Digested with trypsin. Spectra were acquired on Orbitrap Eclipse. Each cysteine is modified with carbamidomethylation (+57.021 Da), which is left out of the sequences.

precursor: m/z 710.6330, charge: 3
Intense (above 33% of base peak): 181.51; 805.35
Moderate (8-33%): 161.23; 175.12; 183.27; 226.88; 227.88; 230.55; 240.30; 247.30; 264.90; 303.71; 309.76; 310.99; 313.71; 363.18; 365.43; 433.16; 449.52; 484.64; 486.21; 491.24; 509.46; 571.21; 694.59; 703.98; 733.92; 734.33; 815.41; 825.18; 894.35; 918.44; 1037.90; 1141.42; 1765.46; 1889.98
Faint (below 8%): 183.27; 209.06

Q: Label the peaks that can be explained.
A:
  175.12 y1+
  363.18 y3+
  491.24 y4+
  571.21 y9++
  734.33 y6+
  805.35 b6+
  894.35 y7+
  918.44 b7+
  1141.42 y9+

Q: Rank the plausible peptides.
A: KWDPDYLASCCNEQGMR (99%)